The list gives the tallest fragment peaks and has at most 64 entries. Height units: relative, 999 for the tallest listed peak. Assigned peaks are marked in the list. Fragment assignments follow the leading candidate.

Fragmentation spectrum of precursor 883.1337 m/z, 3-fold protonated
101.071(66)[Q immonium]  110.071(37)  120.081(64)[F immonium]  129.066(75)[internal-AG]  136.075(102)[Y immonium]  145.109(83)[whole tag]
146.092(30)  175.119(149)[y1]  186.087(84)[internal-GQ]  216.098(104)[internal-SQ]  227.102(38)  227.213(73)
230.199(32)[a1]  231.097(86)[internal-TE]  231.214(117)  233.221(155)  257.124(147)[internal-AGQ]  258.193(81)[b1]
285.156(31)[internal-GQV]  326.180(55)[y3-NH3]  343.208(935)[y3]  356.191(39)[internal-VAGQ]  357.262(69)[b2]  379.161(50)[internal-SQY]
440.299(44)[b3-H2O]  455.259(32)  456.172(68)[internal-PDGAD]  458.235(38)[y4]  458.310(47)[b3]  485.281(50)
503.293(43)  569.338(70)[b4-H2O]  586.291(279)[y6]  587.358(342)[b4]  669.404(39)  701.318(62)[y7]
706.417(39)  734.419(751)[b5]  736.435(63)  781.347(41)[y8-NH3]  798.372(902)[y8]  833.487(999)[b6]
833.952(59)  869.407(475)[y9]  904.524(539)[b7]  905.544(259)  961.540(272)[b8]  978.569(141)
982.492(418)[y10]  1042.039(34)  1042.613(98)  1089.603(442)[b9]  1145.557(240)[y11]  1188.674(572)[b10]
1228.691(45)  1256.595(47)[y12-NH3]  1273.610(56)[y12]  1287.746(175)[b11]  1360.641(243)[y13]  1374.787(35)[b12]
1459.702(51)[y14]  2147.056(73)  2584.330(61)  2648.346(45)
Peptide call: [+144.1021]-IVTEFVAGQVVSQYLAPDGADPAR
Estimated confidence: almost certain
Other possibilities: none
Modifications: an iTRAQ 4-plex tag on the N-terminus
Chemical formula: C116[13C]3H187N30[15N]O37
Monoisotopic mass: 2646.3775 Da
Matched intensity: 86%
Cleavages seen: 21 of 23
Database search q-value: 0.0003
Measured neutral mass: 2646.379 Da
Order not shown by the fragments: G19-A20, P22-A23

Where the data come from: The study's record names Triticum aestivum and Triticum turgidum subsp. durum. Experimental condition: material: wholemeal flour (grain); extract: total extractable protein (50% 1-propanol, Tris-HCl, DTT), tryptic peptides; itraq mix: control cultivar (114, 116) and ATI-silenced line (115, 117). Proteins were subjected to digestion with trypsin. Run on Q Exactive HF.